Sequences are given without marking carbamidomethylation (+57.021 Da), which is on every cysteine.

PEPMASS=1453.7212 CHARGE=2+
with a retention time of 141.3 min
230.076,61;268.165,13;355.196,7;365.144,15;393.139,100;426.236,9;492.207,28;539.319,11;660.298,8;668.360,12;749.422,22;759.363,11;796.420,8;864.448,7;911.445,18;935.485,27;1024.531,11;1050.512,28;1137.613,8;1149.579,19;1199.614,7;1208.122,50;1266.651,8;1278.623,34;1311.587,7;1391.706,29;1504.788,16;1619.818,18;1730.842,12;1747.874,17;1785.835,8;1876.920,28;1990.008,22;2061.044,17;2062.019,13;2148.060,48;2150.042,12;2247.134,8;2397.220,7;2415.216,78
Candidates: {"DNYVPAVSALEQDIIEVDADTKEMLK": 0.99}
Error: +0.4 ppm | Intensity explained: 88% | Cleavages seen: 18 of 25 | Species: Drosophila melanogaster | Measured neutral mass: 2905.428 Da | Residues whose order the peaks leave open: D1-N2, P5-A6, T21-K26
Peak labels: 749.422 is y6, 864.448 is y7, 935.485 is y8, 1050.512 is y9, 1149.579 is y10, 1278.623 is y11, 1391.706 is y12, 1504.788 is y13, 1619.818 is y14, 1747.874 is y15, 1876.920 is y16, 1990.008 is y17, 2061.044 is y18, 2148.060 is y19, 2247.134 is y20, 2415.216 is y22, 1208.122 is y22++, 230.076 is b2, 393.139 is b3, 492.207 is b4, 660.298 is b6, 759.363 is b7, 1730.842 is y15-NH3, 2397.220 is y22-H2O, 1199.614 is y22-NH3++, 365.144 is a3, 268.165 is int VPA, 355.196 is int PAVS, 426.236 is int PAVSA, 539.319 is int PAVSAL

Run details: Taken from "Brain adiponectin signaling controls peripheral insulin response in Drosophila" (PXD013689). The sample comes from Drosophila melanogaster. Experimental condition: material: whole larvae lysate; extract: anti-Myc immunoprecipitation. Digestion was done with trypsin. Acquired on Q Exactive.